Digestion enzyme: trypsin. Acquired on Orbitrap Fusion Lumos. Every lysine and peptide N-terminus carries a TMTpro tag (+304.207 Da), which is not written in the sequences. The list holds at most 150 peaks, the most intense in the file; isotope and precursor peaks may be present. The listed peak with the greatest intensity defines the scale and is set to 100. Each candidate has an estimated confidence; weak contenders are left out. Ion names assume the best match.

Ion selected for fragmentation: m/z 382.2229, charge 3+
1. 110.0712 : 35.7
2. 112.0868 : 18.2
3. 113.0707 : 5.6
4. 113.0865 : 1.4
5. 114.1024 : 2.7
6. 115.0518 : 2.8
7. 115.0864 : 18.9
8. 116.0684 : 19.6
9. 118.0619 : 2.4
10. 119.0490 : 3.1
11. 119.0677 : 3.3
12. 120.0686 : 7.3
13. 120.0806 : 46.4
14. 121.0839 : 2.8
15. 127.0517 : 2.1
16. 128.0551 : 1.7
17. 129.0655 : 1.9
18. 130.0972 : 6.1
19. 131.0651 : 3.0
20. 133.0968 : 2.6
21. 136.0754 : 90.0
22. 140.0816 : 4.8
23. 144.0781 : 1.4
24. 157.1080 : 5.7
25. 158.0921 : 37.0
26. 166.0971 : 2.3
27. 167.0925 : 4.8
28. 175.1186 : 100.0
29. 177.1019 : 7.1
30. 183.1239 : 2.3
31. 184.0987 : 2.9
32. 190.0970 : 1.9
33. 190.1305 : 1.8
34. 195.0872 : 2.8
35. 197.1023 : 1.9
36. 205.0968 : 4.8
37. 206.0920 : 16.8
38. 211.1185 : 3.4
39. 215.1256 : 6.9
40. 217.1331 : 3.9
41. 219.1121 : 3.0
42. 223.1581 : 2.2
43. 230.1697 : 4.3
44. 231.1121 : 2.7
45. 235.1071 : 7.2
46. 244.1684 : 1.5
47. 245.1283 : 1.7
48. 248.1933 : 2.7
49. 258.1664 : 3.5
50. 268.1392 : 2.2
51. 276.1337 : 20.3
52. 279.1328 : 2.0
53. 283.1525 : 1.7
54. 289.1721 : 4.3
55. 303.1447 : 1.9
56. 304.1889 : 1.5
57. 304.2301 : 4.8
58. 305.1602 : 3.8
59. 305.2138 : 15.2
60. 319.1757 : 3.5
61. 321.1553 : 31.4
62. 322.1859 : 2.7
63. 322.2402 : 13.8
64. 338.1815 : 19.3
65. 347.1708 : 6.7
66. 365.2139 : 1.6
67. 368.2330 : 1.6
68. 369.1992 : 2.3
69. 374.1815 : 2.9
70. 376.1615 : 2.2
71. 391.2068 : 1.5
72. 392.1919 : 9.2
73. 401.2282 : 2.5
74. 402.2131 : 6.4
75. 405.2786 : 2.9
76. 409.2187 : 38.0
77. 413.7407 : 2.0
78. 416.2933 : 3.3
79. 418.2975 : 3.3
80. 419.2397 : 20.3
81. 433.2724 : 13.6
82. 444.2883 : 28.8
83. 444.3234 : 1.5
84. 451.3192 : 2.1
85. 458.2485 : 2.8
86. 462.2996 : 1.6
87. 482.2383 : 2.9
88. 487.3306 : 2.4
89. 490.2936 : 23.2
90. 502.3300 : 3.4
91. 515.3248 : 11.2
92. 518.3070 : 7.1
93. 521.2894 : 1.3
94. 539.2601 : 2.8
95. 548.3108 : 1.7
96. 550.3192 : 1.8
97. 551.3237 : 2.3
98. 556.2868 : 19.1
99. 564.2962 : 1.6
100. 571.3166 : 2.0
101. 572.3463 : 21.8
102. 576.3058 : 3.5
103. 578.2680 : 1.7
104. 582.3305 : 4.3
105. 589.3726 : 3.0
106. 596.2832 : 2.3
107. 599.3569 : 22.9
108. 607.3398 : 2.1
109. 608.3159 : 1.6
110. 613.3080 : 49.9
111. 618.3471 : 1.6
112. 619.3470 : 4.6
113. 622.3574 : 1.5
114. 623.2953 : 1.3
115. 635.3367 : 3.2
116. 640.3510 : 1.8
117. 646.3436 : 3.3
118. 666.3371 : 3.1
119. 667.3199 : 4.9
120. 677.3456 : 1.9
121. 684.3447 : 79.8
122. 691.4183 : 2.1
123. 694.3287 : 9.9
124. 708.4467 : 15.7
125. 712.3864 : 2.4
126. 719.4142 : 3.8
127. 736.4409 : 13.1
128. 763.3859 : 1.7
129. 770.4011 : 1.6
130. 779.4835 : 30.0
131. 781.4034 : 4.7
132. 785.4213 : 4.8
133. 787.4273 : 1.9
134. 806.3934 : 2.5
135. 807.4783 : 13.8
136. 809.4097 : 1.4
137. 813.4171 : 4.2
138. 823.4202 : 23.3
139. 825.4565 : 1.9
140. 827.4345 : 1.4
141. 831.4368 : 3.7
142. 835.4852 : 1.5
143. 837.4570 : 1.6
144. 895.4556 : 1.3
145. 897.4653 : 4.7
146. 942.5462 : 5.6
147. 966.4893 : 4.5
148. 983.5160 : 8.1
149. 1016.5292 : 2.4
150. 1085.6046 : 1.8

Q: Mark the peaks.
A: 175.1186 [y1 +R], 338.1815 [y2 +Y], 409.2187 [y3 +A], 556.2868 [y4 +F], 613.3080 [y5 +G], 684.3447 [y6 +A], 589.3726 [b3 +RAG], 736.4409 [b4 +F], 807.4783 [b5 +A], 157.1080 [y1-H2O], 158.0921 [y1-NH3], 321.1553 [y2-NH3], 391.2068 [y3-H2O], 392.1919 [y3-NH3], 539.2601 [y4-NH3], 596.2832 [y5-NH3], 667.3199 [y6-NH3], 515.3248 [b2-NH3], 258.1664 [b2-NH3²⁺], 572.3463 [b3-NH3], 719.4142 [b4-NH3], 708.4467 [a4], 779.4835 [a5], 129.0655 [internal AG], 177.1019 [internal GF-CO], 205.0968 [internal GF], 219.1121 [internal FA], 235.1071 [internal AY], 276.1337 [internal AGF], 347.1708 [internal AGFA], 112.0868 [R-NH3 immonium], 120.0806 [F immonium], 136.0754 [Y immonium], 305.2138 [whole tag], 121.0839 [F immonium iso1]

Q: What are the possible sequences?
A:
#1 RAGFAYR, probability 99%

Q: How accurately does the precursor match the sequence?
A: m/z (calc) = 382.2231; error = -0.4 ppm.

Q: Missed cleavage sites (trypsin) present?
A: 1 (after R1).